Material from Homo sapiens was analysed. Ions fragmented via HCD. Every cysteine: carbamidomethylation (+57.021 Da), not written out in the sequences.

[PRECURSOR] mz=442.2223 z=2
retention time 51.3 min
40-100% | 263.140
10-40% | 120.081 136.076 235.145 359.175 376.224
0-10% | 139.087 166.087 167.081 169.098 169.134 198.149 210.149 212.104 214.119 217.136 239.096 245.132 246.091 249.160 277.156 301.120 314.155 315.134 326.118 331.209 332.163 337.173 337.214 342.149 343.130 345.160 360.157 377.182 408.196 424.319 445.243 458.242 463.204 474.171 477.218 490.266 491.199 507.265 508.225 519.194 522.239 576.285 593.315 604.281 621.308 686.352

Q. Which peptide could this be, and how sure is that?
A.
1. VYLMNPF, probability 95%

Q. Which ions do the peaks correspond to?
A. 120.081 imm. F; 136.076 imm. Y; 166.087 y1; 212.104 int(NP); 235.145 a2; 245.132 b2-H2O; 246.091 int(MN); 249.160 int(YL-CO); 263.140 b2; 277.156 int(YL); 359.175 y3-H2O; 360.157 y3-NH3; 376.224 b3; 377.182 y3; 408.196 int(YLM); 491.199 y4-NH3; 507.265 b4; 508.225 y4; 522.239 int(YLMN); 593.315 a5; 604.281 b5-NH3; 621.308 b5